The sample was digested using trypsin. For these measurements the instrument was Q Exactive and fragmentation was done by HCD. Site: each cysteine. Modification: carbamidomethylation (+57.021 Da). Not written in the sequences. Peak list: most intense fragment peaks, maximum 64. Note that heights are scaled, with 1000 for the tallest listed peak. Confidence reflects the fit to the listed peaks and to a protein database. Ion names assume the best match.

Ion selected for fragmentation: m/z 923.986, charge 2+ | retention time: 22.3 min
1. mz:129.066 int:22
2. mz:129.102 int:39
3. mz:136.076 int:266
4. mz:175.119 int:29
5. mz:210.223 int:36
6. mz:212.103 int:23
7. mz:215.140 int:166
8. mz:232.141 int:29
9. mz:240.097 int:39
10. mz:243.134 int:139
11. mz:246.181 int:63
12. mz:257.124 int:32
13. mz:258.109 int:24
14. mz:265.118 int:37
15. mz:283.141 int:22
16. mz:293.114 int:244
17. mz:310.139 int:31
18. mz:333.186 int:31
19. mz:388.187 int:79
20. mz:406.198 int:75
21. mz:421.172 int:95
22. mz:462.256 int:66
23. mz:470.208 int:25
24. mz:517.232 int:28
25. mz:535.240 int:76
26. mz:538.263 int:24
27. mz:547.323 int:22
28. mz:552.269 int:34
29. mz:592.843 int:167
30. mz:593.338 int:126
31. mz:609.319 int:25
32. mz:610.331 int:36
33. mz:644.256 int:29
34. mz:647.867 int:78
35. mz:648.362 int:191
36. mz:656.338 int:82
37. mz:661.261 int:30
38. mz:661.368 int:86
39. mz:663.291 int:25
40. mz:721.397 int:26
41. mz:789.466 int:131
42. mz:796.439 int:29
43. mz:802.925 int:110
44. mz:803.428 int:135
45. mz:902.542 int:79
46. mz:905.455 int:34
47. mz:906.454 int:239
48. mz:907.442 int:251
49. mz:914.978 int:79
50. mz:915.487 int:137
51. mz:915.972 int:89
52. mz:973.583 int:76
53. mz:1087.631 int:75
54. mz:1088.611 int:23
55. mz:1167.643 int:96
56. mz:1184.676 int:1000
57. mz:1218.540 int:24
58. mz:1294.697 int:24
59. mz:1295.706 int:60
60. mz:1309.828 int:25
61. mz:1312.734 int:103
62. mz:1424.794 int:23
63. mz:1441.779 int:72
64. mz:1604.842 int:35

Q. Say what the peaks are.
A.
- 175.119: y1
- 232.141: y2
- 333.186: y3
- 547.323: y5
- 661.368: y6
- 789.466: y7
- 902.542: y8
- 973.583: y9
- 1087.631: y10
- 1184.676: y11
- 592.843: y11(2+)
- 1312.734: y12
- 1441.779: y13
- 721.397: y13(2+)
- 1604.842: y14
- 802.925: y14(2+)
- 243.134: b2
- 406.198: b3
- 535.240: b4
- 1167.643: y11-17
- 1295.706: y12-17
- 647.867: y12-18(2+)
- 648.362: y12-17(2+)
- 388.187: b3-18
- 517.232: b4-18
- 215.140: a2
- 914.978: precursor-18(2+)
- 212.103: int. PN
- 240.097: int. EQ-18
- 258.109: int. EQ
- 265.118: int. YE-28
- 283.141: int. PNA
- 293.114: int. YE
- 421.172: int. YEQ
- 136.076: imm(Y)
- 803.428: y14(2+)+i
- 915.487: precursor-18(2+)+i

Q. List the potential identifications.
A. EIYEQPNAIKNTLTGR (99%)

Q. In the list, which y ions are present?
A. y1, y2, y3, y5, y6, y7, y8, y9, y10, y11, y12, y13 and y14.

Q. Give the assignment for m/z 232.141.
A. The peak at m/z 232.141 belongs to y2, i.e. the last 2 residues (GR), charge 1+.

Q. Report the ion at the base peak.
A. Identity of m/z 1184.676: y11 - the last 11 residues (PNAIKNTLTGR), charge 1+.